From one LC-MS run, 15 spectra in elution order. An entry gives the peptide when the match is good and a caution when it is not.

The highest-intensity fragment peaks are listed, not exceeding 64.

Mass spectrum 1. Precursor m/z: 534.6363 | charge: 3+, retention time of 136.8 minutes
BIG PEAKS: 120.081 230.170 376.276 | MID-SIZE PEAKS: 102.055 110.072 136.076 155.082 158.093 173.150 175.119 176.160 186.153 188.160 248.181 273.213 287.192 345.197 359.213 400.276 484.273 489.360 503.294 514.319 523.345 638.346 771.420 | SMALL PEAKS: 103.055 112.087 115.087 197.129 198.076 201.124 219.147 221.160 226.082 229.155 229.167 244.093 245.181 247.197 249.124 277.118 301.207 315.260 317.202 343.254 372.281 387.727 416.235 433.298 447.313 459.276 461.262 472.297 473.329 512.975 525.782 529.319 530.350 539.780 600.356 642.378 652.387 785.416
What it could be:
#1 (tmt)-GLNQEIVDQISR selected as M+1: favoured
Ions assigned:
y1: 175.119
y4: 503.294
b1: 287.192
b2: 400.276
b3: 514.319
b4: 642.378
b5: 771.420
y1-NH3: 158.093
a2: 372.281
E immonium: 102.055
R-NH3 immonium: 112.087
cleaved tag: 230.170

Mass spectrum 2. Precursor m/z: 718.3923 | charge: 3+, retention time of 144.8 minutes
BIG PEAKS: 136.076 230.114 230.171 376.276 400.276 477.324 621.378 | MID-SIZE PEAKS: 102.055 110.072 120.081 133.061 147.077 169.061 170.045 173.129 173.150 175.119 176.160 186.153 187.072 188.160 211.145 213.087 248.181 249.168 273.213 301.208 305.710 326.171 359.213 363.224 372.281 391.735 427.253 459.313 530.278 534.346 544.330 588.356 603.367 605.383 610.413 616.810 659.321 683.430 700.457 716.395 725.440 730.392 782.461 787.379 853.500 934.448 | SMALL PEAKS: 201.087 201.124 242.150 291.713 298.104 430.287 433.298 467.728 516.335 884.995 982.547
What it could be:
#1 (tmt)-AVPIDGAEGEYSISGTK(tmt) selected as M+1: secure
Ions assigned:
y1: 376.276
y2: 477.324
y3: 534.346
y4: 621.378
b1: 301.208
b2: 400.276
b4: 610.413
b5: 725.440
b6: 782.461
b7: 853.500
b8: 982.547
y2-H2O: 459.313
y3-H2O: 516.335
y4-H2O: 603.367
a1: 273.213
a2: 372.281
internal EG-H2O: 169.061
internal SI-CO: 173.129
internal EG: 187.072
internal AE: 201.087
internal SI: 201.124
internal PI: 211.145
internal PID: 326.171
E immonium: 102.055
Y immonium: 136.076
cleaved tag: 230.171

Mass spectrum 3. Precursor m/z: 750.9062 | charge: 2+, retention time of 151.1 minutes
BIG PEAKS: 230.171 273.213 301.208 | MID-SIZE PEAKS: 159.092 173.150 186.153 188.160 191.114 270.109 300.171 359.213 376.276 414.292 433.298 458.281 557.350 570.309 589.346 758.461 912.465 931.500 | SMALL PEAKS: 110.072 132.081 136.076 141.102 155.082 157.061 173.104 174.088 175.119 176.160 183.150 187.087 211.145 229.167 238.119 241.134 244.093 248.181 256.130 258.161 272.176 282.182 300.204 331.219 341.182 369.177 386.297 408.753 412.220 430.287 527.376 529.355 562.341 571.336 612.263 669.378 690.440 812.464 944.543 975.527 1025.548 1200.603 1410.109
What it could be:
#1 (tmt)-APGDVAGDLW(ox)VR: outside chance
Ions assigned:
y1: 175.119
y4: 589.346
y8: 931.500
y11: 1200.603
b1: 301.208
b4: 570.309
b5: 669.378
b8: 912.465
b9: 1025.548
y4-H2O: 571.336
a1: 273.213
internal AGD: 244.093
internal PGD: 270.109
internal PGDV: 369.177
W immonium: 159.092
cleaved tag: 230.171

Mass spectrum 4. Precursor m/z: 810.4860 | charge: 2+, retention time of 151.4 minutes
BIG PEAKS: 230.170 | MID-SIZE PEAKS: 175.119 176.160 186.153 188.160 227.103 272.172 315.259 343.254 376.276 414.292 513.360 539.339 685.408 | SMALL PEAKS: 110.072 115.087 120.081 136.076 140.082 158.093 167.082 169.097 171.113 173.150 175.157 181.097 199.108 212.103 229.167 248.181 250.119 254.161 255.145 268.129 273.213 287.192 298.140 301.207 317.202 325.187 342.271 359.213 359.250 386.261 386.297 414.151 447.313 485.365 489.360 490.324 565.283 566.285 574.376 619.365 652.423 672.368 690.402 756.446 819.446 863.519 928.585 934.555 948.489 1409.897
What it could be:
#1 (tmt)-LAVGDAPNLYK(tmt) selected as M+1: secure
Ions assigned:
y1: 376.276
y2: 539.339
y3: 652.423
y5: 863.519
y6: 934.555
b1: 343.254
b2: 414.292
b3: 513.360
b5: 685.408
b6: 756.446
y1-NH3: 359.250
a1: 315.259
a2: 386.297
a3: 485.365
internal PNL: 325.187
Y immonium: 136.076
cleaved tag: 230.170

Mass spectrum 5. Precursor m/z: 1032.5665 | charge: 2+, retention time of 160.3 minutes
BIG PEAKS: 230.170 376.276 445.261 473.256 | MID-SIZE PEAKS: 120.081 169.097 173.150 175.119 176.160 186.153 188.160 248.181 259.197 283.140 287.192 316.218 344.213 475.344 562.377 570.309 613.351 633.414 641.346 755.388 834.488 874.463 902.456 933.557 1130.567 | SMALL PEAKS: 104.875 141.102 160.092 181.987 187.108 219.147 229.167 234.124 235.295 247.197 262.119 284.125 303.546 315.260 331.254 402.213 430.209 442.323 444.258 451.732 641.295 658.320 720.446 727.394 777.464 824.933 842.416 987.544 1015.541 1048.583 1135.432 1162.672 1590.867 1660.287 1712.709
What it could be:
#1 (tmt)-GGEPANFLDVGGSASVK(tmt) selected as M+1: secure
Ions assigned:
y1: 376.276
y2: 475.344
y3: 562.377
y4: 633.414
y5: 720.446
y6: 777.464
y7: 834.488
y8: 933.557
y9: 1048.583
y14: 1590.867
b1: 287.192
b2: 344.213
b3: 473.256
b4: 570.309
b5: 641.346
b6: 755.388
b7: 902.456
b8: 1015.541
b9: 1130.567
a1: 259.197
a2: 316.218
a3: 445.261
a5: 613.351
a6: 727.394
a7: 874.463
a8: 987.544
internal PA-CO: 141.102
internal PA: 169.097
internal SV: 187.108
internal NF-CO: 234.124
internal NF: 262.119
internal PAN: 283.140
internal GEP: 284.125
internal PANF: 430.209
internal PANFLD: 658.320
F immonium: 120.081
cleaved tag: 230.170

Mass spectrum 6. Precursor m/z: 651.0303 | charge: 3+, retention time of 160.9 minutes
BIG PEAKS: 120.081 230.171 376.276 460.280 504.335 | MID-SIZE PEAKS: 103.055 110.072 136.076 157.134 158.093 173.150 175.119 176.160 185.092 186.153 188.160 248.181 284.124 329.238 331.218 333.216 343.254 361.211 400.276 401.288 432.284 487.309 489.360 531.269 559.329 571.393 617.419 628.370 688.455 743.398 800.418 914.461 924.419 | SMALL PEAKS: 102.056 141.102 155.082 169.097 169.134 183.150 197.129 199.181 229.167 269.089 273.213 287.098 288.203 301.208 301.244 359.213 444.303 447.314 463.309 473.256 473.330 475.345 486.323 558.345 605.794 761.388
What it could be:
#1 (tmt)-MVPADGNFTTAIQK(tmt): secure
Ions assigned:
y1: 376.276
y2: 504.335
y3: 617.419
y4: 688.455
b1: 361.211
b2: 460.280
b4: 628.370
b5: 743.398
b6: 800.418
b7: 914.461
y2-H2O: 486.323
y2-NH3: 487.309
a1: 333.216
a2: 432.284
internal PA-CO: 141.102
internal PA: 169.097
internal VP-CO: 169.134
internal VP: 197.129
internal PAD: 284.124
internal DGN: 287.098
F immonium: 120.081
cleaved tag: 230.171

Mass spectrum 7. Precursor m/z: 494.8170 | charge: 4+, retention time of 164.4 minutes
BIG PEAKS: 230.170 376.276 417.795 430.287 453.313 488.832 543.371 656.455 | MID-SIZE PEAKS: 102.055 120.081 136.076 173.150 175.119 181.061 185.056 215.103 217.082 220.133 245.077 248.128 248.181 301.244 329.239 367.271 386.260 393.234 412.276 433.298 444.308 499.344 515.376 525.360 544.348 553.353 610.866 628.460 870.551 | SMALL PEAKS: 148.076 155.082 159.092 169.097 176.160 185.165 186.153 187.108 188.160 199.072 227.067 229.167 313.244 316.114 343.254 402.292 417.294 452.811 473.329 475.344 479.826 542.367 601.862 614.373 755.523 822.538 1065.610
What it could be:
#1 (tmt)-VTLLVDEAATK(tmt)K(tmt) selected as M+1: secure
Ions assigned:
y1: 376.276
y2++: 367.271
y3++: 417.795
y4++: 453.313
y5++: 488.832
y6++: 553.353
y7++: 610.866
b1: 329.239
b2: 430.287
b3: 543.371
b4: 656.455
b5: 755.523
b6: 870.551
y4-H2O++: 444.308
y5-H2O++: 479.826
y6-H2O++: 544.348
y7-H2O++: 601.862
b2-H2O: 412.276
b3-H2O: 525.360
a1: 301.244
a2: 402.292
a3: 515.376
a4: 628.460
internal VD-CO: 187.108
internal VD: 215.103
internal DE-CO: 217.082
internal DE-H2O: 227.067
internal DE: 245.077
internal DEA: 316.114
E immonium: 102.055
cleaved tag: 230.170

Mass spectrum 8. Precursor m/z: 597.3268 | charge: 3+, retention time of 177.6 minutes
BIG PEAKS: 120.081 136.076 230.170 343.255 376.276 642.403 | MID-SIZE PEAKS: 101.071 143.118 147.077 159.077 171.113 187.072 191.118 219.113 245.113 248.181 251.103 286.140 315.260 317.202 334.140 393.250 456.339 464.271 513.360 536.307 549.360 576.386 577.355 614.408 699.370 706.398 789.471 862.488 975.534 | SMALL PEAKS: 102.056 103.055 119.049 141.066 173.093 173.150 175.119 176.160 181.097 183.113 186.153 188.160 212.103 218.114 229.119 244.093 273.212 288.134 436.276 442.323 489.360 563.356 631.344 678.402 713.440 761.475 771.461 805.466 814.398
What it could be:
#1 (tmt)-SFIEVGIDYC(cam)K(tmt) selected as M+1: secure
Ions assigned:
y1: 376.276
y2: 536.307
y3: 699.370
y4: 814.398
b1: 317.202
b2: 464.271
b3: 577.355
b4: 706.398
b5: 805.466
b6: 862.488
a2: 436.276
a3: 549.360
a4: 678.402
internal EVG: 286.140
E immonium: 102.056
F immonium: 120.081
Y immonium: 136.076
cleaved tag: 230.170

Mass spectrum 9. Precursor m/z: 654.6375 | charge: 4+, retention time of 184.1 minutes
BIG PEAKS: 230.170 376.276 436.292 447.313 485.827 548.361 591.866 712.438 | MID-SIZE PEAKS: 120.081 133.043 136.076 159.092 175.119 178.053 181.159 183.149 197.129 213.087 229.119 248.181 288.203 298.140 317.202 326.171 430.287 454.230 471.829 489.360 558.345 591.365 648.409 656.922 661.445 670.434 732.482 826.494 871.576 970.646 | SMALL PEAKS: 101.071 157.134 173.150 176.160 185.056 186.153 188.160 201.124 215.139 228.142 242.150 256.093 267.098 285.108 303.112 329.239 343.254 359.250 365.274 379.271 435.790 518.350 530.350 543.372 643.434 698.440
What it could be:
#1 (tmt)-K(tmt)GINVPDLQIDC(cam)AALTAK(tmt) selected as M+1: secure
Ions assigned:
y1: 376.276
y2: 447.313
y3: 548.361
y4: 661.445
y5: 732.482
b3++: 379.271
b4: 871.576
b4++: 436.292
b5: 970.646
b5++: 485.827
b7++: 591.866
b8++: 648.409
b9++: 712.438
b11++: 826.494
y1-NH3: 359.250
y2-NH3: 430.287
y3-H2O: 530.350
y4-H2O: 643.434
internal VP: 197.129
internal DL-CO: 201.124
internal PD: 213.087
internal LT: 215.139
internal DL: 229.119
internal LQ: 242.150
internal C(cam)AA: 303.112
internal PDL: 326.171
internal PDLQ: 454.230
Q immonium: 101.071
C(cam) immonium: 133.043
cleaved tag: 230.170

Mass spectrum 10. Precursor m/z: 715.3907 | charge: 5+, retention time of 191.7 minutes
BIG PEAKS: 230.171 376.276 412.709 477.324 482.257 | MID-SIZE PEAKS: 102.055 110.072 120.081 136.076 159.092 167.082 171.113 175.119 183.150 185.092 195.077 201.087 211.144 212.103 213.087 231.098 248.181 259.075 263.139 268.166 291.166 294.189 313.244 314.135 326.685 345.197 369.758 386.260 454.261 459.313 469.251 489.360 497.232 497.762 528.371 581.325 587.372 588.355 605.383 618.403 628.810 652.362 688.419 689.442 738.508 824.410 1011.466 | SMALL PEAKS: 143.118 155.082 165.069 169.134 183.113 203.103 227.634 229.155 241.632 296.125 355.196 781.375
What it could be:
#1 (tmt)-DHVAGDLGFDPLGLK(tmt)PTDAAGLAEM(ox)QTK(tmt) selected as M+2: favoured
Ions assigned:
y1: 376.276
y2: 477.324
y3: 605.383
b1: 345.197
b2: 482.257
b2++: 241.632
b3: 581.325
b3++: 291.166
b4: 652.362
b4++: 326.685
b5++: 355.196
b6: 824.410
b6++: 412.709
b7++: 469.251
b8++: 497.762
b10++: 628.810
y2-H2O: 459.313
y3-H2O: 587.372
y3-NH3: 588.355
y3-H2O++: 294.189
y4-CH4SO: 688.419
a2: 454.261
internal VA-CO: 143.118
internal VA: 171.113
internal PL-CO: 183.150
internal DP-CO: 185.092
internal AE: 201.087
internal PL: 211.144
internal DP: 213.087
internal PLG: 268.166
internal PTD-H2O: 296.125
internal PTD: 314.135
internal GLK(tmt): 528.371
internal PLGLK(tmt): 738.508
E immonium: 102.055
H immonium: 110.072
F immonium: 120.081
cleaved tag: 230.171

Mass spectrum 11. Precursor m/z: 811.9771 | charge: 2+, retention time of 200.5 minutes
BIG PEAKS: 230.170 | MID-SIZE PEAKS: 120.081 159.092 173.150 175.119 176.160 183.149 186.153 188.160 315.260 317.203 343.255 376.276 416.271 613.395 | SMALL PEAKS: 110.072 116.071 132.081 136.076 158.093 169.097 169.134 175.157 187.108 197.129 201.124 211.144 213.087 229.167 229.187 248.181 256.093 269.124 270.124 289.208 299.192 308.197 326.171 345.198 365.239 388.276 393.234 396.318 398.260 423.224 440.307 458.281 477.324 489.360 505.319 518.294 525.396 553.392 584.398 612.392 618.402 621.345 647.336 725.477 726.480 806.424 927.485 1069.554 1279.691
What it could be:
#1 (tmt)-LPIPPLDETLER selected as M+1: secure
Ions assigned:
y1: 175.119
y4: 518.294
y5: 647.336
y9: 1069.554
y11: 1279.691
b1: 343.255
b2: 440.307
b3: 553.392
y1-NH3: 158.093
a1: 315.260
a3: 525.396
cleaved tag: 230.170

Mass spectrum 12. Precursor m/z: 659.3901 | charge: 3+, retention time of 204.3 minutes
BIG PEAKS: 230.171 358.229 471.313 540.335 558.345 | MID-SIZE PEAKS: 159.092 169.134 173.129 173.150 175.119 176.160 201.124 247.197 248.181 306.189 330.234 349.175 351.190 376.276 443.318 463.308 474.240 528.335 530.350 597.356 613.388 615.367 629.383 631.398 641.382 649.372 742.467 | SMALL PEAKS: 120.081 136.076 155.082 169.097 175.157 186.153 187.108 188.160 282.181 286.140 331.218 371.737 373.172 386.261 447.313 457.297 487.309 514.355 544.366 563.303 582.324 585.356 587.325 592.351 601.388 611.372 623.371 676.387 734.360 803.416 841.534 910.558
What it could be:
#1 (tmt)-GVATALVSLGDLGESK(tmt) selected as M+1: secure
Ions assigned:
y1: 376.276
y2: 463.308
y3: 592.351
y4: 649.372
b2: 386.261
b3: 457.297
b4: 558.345
b5: 629.383
b6: 742.467
b7: 841.534
b4-H2O: 540.335
b5-H2O: 611.372
b8-H2O: 910.558
a4: 530.350
a5: 601.388
internal LGD: 286.140
internal SLGD: 373.172
cleaved tag: 230.171

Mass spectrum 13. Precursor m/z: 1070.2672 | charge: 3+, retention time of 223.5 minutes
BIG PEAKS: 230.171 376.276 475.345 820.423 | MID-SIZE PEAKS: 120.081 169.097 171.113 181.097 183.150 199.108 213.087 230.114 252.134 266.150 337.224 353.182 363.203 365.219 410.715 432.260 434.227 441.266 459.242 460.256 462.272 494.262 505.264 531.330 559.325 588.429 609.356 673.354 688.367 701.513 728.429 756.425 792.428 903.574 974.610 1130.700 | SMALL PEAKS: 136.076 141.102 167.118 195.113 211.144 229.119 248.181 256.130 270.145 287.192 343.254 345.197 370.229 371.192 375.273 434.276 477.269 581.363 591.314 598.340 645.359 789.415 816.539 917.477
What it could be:
#1 (tmt)-GM(ox)APAFPPPPAVETPTATVGVASDLLVK(tmt) selected as M+1: secure
Ions assigned:
y1: 376.276
y2: 475.345
y3: 588.429
y4: 701.513
y5: 816.539
y6: 903.574
y7: 974.610
y9: 1130.700
b1: 287.192
b2: 434.227
b3: 505.264
b5: 673.354
b6: 820.423
b7: 917.477
b2-CH4SO: 370.229
b3-CH4SO: 441.266
b5-CH4SO: 609.356
b6-CH4SO: 756.425
a3: 477.269
a5: 645.359
a6: 792.428
internal AP-CO: 141.102
internal PP-CO: 167.118
internal AP: 169.097
internal AV: 171.113
internal TP-H2O: 181.097
internal PP: 195.113
internal TP: 199.108
internal VE: 229.119
internal PTA-H2O: 252.134
internal PPA: 266.150
internal PTA: 270.145
internal PPPA: 363.203
internal PPAV: 365.219
internal TPTA: 371.192
internal PPPPA: 460.256
internal PPPAV: 462.272
internal PPAVE: 494.262
internal PPPPAV: 559.325
internal PPPAVE: 591.314
F immonium: 120.081
cleaved tag: 230.171

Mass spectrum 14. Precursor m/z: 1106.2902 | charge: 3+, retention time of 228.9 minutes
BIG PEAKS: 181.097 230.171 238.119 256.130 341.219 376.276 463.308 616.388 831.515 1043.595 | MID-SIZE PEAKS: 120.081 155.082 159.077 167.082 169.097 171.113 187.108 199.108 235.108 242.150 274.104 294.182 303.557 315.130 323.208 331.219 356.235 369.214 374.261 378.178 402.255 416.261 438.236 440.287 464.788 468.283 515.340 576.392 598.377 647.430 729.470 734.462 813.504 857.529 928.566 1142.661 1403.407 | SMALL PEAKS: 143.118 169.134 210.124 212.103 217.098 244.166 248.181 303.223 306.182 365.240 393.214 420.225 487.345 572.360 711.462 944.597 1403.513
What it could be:
#1 (tmt)-TALTLQADVPTGIVSADFSGPTLPSALSK(tmt) selected as M+1: secure
Ions assigned:
y1: 376.276
y2: 463.308
y3: 576.392
y4: 647.430
y5: 734.462
y6: 831.515
y6++: 416.261
y7: 944.597
b1: 331.219
b2: 402.255
b3: 515.340
b4: 616.388
b5: 729.470
b6: 857.529
b7: 928.566
b8: 1043.595
b9: 1142.661
y6-H2O: 813.504
b4-H2O: 598.377
b5-H2O: 711.462
a1: 303.223
a2: 374.261
a3: 487.345
internal GI-CO: 143.118
internal GP: 155.082
internal TG: 159.077
internal VS-H2O: 169.097
internal GI: 171.113
internal PT-H2O: 181.097
internal VS: 187.108
internal PT: 199.108
internal FS-H2O: 217.098
internal FS: 235.108
internal PTG-H2O: 238.119
internal LQ: 242.150
internal PTG: 256.130
internal SAD: 274.104
internal QAD: 315.130
internal PTGI: 369.214
internal PTGIV: 468.283
F immonium: 120.081
cleaved tag: 230.171

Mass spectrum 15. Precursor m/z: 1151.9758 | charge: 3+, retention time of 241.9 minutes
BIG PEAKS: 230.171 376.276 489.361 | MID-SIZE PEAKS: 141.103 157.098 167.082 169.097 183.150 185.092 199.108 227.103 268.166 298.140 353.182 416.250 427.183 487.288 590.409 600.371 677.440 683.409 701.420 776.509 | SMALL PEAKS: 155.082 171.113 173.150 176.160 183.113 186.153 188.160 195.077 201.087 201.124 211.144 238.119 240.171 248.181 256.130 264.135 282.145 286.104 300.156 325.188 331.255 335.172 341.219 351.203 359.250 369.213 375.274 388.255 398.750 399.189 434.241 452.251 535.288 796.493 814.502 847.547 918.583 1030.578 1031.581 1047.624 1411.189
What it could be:
#1 (tmt)-WALTITDSPLPSPAVTPEAEVEAAVSTIK(tmt) selected as M+2: secure
Ions assigned:
y1: 376.276
y2: 489.361
y3: 590.409
y4: 677.440
y5: 776.509
y6: 847.547
y7: 918.583
y8: 1047.624
b1: 416.250
b2: 487.288
b3: 600.371
b4: 701.420
b5: 814.502
b7: 1030.578
y1-NH3: 359.250
b4-H2O: 683.409
b5-H2O: 796.493
a1: 388.255
internal PA-CO: 141.103
internal SP-CO: 157.098
internal SP-H2O: 167.082
internal PA: 169.097
internal AV: 171.113
internal VT-H2O: 183.113
internal PL-CO: 183.150
internal SP: 185.092
internal TP: 199.108
internal EA: 201.087
internal VT: 201.124
internal PL: 211.144
internal PE: 227.103
internal SPA-H2O: 238.119
internal SPA: 256.130
internal PSP-H2O: 264.135
internal PAV: 268.166
internal PSP: 282.145
internal PEA: 298.140
internal AEV: 300.156
internal PSPA: 353.182
internal PAVT: 369.213
internal TPEA: 399.189
internal PEAE: 427.183
internal PSPAV: 452.251
cleaved tag: 230.171
b7 isotope: 1031.581

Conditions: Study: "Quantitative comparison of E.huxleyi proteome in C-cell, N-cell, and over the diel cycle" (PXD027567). Origin (species): Emiliania huxleyi. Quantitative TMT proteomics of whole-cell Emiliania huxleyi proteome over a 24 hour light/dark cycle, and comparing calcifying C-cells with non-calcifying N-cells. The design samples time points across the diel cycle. The digestion used trypsin. MS/MS on Q Exactive HF, fragmentation by HCD.